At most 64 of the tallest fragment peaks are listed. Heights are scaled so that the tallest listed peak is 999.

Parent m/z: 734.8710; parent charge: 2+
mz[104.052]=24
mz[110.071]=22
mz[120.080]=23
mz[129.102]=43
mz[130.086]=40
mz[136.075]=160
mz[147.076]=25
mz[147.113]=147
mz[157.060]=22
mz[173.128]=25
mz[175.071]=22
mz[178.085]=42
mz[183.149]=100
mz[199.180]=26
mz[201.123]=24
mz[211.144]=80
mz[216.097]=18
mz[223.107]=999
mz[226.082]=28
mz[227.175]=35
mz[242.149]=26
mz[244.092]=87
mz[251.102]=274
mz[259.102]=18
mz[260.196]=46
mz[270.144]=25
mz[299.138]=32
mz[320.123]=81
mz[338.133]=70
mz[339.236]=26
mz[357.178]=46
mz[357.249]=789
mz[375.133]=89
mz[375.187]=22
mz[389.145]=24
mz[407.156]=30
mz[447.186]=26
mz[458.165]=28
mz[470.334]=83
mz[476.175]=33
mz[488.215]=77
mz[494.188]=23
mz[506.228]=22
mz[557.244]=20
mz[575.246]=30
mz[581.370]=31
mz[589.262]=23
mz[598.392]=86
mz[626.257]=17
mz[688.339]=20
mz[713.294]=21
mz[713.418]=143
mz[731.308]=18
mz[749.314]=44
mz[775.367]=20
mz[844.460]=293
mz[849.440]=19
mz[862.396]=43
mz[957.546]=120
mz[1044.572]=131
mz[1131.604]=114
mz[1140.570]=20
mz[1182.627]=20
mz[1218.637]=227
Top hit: SYSSSLMDQIPIK (prob. 0.99)
Modifications: none
Formula: C64H105N15O22S
Matched intensity: 87%
Bond coverage: 11 of 12
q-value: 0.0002
Observed mass: 1467.727 Da
Fragment ions:
ion	m/z
y1	147.113
y2	260.196
y3	357.249
y4	470.334
y5	598.392
y6	713.418
y7	844.460
y8	957.546
y9	1044.572
y10	1131.604
y11	1218.637
b2	251.102
b3	338.133
y1-H2O	129.102
y1-NH3	130.086
y3-H2O	339.236
y5-NH3	581.370
b3-H2O	320.123
b4-H2O	407.156
b5-H2O	494.188
a2	223.107
internal-SS-CO	147.076
internal-SS-H2O	157.060
internal-SL-CO	173.128
internal-SS	175.071
internal-IP-CO	183.149
internal-SL	201.123
internal-IP	211.144
internal-DQ-CO	216.097
internal-QI	242.149
internal-DQ	244.092
internal-DQI	357.178
internal-MDQ	375.133
internal-SSSL	375.187
internal-SLMD	447.186
internal-LMDQ	488.215
Imm-M	104.052
Imm-Y	136.075

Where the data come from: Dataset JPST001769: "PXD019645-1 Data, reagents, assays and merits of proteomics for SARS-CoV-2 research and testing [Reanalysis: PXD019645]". Protein cleavage by trypsin. Instrument = Orbitrap Fusion Lumos.